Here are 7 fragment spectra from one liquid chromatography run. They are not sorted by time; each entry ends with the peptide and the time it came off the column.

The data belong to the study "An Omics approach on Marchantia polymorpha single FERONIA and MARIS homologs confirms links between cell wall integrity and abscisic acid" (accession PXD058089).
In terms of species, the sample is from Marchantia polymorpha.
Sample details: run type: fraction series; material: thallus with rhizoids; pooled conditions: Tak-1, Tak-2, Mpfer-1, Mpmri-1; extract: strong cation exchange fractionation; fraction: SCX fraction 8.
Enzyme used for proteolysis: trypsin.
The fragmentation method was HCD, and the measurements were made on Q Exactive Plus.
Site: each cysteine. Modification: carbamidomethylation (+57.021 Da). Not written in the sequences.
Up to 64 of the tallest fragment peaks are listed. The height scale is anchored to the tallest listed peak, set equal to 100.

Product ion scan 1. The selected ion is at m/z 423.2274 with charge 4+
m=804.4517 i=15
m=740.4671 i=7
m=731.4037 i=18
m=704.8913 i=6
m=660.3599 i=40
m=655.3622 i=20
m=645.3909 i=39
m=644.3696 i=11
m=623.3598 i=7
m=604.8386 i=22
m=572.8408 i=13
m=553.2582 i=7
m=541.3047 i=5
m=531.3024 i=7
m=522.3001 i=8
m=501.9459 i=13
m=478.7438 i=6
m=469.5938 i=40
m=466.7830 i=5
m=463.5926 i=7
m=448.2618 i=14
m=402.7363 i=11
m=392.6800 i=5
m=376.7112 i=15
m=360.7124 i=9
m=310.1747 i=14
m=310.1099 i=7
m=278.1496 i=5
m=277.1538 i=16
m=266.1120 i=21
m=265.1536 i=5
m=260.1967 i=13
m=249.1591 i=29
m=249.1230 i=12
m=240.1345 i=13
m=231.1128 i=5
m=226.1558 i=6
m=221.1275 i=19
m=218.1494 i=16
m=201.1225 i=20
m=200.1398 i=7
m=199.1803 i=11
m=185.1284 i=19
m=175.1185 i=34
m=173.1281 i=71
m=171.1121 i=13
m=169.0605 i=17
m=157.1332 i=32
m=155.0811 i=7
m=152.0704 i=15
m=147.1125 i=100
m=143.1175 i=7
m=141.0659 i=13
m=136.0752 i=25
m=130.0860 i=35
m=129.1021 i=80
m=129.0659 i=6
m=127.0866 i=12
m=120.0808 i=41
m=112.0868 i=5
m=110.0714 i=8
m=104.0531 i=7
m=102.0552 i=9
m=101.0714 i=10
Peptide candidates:
1. EGPPTFEKPKM(ox)TIAK (99%)
Labelled peaks: [(147.1125, "y1"), (218.1494, "y2"), (402.7363, "y7++"), (466.7830, "y8++"), (531.3024, "y9++"), (604.8386, "y10++"), (655.3622, "y11++"), (469.5938, "y12+++"), (501.9459, "y13+++"), (376.7112, "y13++++"), (129.1021, "y1-H2O"), (130.0860, "y1-NH3"), (200.1398, "y2-H2O"), (201.1225, "y2-NH3"), (740.4671, "y7-CH4SO"), (522.3001, "y9-H2O++"), (572.8408, "y10-CH4SO++"), (623.3598, "y11-CH4SO++"), (169.0605, "b2-H2O"), (266.1120, "b3-H2O"), (102.0552, "a1"), (104.0531, "M immonium"), (120.0808, "F immonium")]
tR = 39.1 min

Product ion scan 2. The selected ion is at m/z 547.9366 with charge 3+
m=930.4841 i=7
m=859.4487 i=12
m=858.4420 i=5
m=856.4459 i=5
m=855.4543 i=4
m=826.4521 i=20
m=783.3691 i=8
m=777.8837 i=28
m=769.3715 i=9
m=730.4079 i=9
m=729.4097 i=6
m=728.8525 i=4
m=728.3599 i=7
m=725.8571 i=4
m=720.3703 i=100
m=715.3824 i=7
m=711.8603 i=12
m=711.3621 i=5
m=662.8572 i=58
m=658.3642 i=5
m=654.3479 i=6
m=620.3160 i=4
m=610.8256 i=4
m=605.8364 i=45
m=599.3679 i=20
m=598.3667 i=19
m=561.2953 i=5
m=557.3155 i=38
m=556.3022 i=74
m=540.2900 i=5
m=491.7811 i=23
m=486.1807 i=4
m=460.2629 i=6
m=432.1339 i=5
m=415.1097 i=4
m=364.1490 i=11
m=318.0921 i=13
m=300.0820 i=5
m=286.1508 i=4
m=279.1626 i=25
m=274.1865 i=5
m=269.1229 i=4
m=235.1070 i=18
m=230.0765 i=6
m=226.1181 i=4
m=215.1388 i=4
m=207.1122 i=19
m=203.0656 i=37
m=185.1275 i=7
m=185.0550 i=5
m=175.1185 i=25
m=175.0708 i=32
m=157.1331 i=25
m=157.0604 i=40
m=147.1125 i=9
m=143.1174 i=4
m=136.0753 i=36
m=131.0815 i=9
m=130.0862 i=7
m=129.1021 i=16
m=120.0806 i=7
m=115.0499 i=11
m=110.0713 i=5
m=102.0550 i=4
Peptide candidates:
1. SDDNVERPATPWVR (99%)
Labelled peaks: [(175.1185, "y1"), (274.1865, "y2"), (460.2629, "y3"), (557.3155, "y4"), (279.1626, "y4++"), (658.3642, "y5"), (826.4521, "y7"), (491.7811, "y8++"), (556.3022, "y9++"), (605.8364, "y10++"), (662.8572, "y11++"), (720.3703, "y12++"), (777.8837, "y13++"), (203.0656, "b2"), (318.0921, "b3"), (432.1339, "b4"), (540.2900, "y4-NH3"), (654.3479, "y11-NH3++"), (711.3621, "y12-H2O++"), (711.8603, "y12-NH3++"), (769.3715, "y13-NH3++"), (185.0550, "b2-H2O"), (300.0820, "b3-H2O"), (415.1097, "b4-NH3"), (175.0708, "a2"), (230.0765, "DN internal"), (286.1508, "ER internal"), (102.0550, "E immonium")]
tR = 54.2 min

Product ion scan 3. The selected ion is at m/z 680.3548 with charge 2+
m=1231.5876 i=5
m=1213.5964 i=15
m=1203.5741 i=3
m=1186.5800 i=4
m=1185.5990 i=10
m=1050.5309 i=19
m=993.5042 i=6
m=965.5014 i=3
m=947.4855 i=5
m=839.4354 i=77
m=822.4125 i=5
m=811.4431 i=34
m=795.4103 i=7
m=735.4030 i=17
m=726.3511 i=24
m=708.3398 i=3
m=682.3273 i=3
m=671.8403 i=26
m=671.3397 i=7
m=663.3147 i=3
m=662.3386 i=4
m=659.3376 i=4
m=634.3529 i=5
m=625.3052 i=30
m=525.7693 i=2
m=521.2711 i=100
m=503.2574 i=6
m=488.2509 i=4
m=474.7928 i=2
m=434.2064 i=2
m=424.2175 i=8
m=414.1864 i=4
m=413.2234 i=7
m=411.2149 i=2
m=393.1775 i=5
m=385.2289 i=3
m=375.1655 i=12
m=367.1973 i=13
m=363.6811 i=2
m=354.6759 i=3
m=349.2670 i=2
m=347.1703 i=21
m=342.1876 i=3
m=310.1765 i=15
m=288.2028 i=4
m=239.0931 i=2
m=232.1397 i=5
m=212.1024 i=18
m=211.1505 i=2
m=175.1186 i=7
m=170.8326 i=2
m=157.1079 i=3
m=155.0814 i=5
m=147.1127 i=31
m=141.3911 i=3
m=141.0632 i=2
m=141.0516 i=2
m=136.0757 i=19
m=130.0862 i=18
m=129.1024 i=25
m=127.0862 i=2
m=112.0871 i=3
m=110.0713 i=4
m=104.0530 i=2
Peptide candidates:
1. RANAPDTLPGGYK (99%)
Labelled peaks: [(147.1127, "y1"), (310.1765, "y2"), (367.1973, "y3"), (424.2175, "y4"), (521.2711, "y5"), (634.3529, "y6"), (735.4030, "y7"), (947.4855, "y9"), (342.1876, "b3"), (413.2234, "b4"), (625.3052, "b6"), (726.3511, "b7"), (363.6811, "b7++"), (839.4354, "b8"), (993.5042, "b10"), (1050.5309, "b11"), (525.7693, "b11++"), (1213.5964, "b12"), (129.1024, "y1-H2O"), (130.0862, "y1-NH3"), (1185.5990, "y12-H2O"), (1186.5800, "y12-NH3"), (708.3398, "b7-H2O"), (354.6759, "b7-H2O++"), (822.4125, "b8-NH3"), (411.2149, "b8-H2O++"), (488.2509, "b10-H2O++"), (385.2289, "a4"), (811.4431, "a8"), (671.8403, "prec-NH3++"), (127.0862, "PG-CO internal"), (155.0814, "PG internal"), (212.1024, "PGG internal"), (375.1655, "PGGY internal"), (112.0871, "R-NH3 immonium"), (136.0757, "Y immonium")]
tR = 36.5 min

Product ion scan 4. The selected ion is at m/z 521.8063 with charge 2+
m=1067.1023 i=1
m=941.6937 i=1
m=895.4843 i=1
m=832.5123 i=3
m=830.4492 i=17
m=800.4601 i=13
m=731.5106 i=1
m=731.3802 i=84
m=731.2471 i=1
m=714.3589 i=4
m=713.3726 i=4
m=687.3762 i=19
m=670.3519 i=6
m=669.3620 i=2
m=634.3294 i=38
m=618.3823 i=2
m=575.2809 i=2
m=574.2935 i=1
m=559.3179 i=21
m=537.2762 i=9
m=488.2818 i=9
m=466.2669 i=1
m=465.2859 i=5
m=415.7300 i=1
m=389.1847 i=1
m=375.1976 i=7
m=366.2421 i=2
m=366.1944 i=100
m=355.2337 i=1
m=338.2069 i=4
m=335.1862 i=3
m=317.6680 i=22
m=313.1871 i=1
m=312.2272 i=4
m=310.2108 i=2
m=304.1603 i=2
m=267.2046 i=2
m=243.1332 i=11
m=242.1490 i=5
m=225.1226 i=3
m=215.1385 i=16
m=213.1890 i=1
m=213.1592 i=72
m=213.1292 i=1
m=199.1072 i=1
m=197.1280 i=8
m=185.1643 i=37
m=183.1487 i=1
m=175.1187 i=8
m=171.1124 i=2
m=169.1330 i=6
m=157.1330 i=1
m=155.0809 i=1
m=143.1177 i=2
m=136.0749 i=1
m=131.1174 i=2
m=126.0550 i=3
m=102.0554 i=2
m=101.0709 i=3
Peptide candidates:
1. VLVPPGFGTR (99%)
Labelled peaks: [(175.1187, "y1"), (537.2762, "y5"), (634.3294, "y6"), (317.6680, "y6++"), (731.3802, "y7"), (366.1944, "y7++"), (830.4492, "y8"), (415.7300, "y8++"), (213.1592, "b2"), (312.2272, "b3"), (713.3726, "y7-H2O"), (714.3589, "y7-NH3"), (185.1643, "a2"), (155.0809, "PG internal"), (169.1330, "VP-CO internal"), (197.1280, "VP internal"), (310.2108, "LVP internal")]
tR = 70.2 min

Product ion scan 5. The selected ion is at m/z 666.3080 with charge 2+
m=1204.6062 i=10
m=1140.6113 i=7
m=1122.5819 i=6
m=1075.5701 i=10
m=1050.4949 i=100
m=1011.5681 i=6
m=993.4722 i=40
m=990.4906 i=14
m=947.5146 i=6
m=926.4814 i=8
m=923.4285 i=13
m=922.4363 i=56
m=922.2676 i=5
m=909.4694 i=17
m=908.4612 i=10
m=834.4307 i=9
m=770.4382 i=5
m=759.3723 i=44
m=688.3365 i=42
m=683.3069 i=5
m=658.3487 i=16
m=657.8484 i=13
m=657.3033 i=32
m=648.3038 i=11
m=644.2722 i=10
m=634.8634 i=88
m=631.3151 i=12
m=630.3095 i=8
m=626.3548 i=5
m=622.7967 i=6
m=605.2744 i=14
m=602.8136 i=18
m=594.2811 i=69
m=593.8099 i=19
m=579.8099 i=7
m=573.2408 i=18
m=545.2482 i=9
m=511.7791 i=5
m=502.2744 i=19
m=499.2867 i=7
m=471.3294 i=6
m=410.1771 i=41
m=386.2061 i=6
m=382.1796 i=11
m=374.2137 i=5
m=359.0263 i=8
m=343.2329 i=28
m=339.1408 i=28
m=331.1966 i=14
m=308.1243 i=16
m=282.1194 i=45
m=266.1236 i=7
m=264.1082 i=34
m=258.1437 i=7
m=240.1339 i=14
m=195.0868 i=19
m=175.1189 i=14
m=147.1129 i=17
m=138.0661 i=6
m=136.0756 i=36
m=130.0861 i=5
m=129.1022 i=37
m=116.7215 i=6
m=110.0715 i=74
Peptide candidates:
1. SGHGAYAGEGAAQR (99%)
Labelled peaks: [(175.1189, "y1"), (374.2137, "y3"), (502.2744, "y5"), (631.3151, "y6"), (688.3365, "y7"), (759.3723, "y8"), (922.4363, "y9"), (993.4722, "y10"), (1050.4949, "y11"), (594.2811, "y12++"), (622.7967, "y13++"), (282.1194, "b3"), (339.1408, "b4"), (410.1771, "b5"), (573.2408, "b6"), (644.2722, "b7"), (264.1082, "b3-H2O"), (382.1796, "a5"), (545.2482, "a6"), (657.3033, "prec-H2O++"), (195.0868, "GH internal"), (266.1236, "HGA internal"), (110.0715, "H immonium"), (136.0756, "Y immonium")]
tR = 11.7 min

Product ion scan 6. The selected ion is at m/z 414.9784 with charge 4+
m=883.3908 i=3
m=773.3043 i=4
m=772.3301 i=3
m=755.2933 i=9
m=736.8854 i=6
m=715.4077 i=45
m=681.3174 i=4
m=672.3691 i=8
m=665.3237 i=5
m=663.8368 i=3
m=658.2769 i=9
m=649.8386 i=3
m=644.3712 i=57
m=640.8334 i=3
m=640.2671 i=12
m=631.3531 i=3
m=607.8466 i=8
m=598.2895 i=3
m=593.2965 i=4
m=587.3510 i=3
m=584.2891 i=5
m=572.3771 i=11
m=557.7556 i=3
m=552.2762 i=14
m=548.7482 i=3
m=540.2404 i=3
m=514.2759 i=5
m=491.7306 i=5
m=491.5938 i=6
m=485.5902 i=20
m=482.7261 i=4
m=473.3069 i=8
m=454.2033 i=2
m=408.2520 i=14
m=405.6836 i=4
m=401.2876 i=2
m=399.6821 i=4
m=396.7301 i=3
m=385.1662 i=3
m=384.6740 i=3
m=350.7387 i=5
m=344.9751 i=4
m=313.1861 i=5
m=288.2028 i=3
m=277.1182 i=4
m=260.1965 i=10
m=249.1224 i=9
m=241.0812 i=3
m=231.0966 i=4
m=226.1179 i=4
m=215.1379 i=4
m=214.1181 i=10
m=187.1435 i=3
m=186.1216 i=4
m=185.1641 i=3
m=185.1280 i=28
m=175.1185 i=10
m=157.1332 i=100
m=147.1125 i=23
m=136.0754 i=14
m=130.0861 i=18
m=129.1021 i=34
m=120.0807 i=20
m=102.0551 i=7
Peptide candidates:
1. AIEEGRADDKVNVLK (99%)
Labelled peaks: [(147.1125, "y1"), (260.1965, "y2"), (473.3069, "y4"), (572.3771, "y5"), (350.7387, "y6++"), (408.2520, "y7++"), (607.8466, "y11++"), (672.3691, "y12++"), (736.8854, "y13++"), (491.5938, "y13+++"), (185.1280, "b2"), (129.1021, "y1-H2O"), (130.0861, "y1-NH3"), (584.2891, "b11-NH3++"), (157.1332, "a2"), (313.1861, "VNV internal"), (102.0551, "E immonium")]
Probable co-eluting peptide: IAGGEIIR [z=2] - y1 175.1185, y2 288.2028, y3 401.2876, y5 587.3510, y6 644.3712, y7 715.4077
tR = 38.8 min

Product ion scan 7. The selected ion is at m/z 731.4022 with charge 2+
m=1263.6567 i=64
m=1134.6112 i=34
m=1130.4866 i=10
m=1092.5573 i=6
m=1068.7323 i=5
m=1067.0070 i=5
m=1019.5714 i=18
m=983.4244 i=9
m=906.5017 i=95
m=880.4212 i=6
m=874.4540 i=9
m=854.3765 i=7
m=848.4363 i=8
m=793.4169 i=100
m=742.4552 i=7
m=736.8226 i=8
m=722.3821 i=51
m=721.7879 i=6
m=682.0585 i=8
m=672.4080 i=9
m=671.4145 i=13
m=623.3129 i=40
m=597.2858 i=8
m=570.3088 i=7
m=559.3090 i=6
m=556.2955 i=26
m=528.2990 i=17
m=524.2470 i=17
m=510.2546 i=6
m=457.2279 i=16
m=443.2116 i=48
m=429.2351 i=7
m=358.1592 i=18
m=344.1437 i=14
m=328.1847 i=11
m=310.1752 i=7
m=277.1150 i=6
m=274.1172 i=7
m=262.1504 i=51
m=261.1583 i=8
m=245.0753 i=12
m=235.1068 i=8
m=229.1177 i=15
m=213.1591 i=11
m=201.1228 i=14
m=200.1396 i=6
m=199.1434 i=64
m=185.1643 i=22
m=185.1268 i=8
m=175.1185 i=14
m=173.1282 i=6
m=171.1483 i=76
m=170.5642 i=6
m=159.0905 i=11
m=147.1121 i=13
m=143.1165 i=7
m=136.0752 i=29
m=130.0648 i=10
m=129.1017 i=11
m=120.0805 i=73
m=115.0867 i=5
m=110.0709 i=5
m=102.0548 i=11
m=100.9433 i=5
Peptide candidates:
1. VVEDIIAVVFDSR (99%)
Labelled peaks: [(175.1185, "y1"), (262.1504, "y2"), (524.2470, "y4"), (623.3129, "y5"), (722.3821, "y6"), (793.4169, "y7"), (906.5017, "y8"), (1134.6112, "y10"), (1263.6567, "y11"), (199.1434, "b2"), (328.1847, "b3"), (443.2116, "b4"), (556.2955, "b5"), (310.1752, "b3-H2O"), (171.1483, "a2"), (528.2990, "a5"), (185.1268, "IA internal"), (201.1228, "VE-CO internal"), (229.1177, "VE internal"), (245.0753, "ED internal"), (344.1437, "VED internal"), (358.1592, "EDI internal"), (457.2279, "VEDI internal"), (102.0548, "E immonium"), (120.0805, "F immonium")]
tR = 96.3 min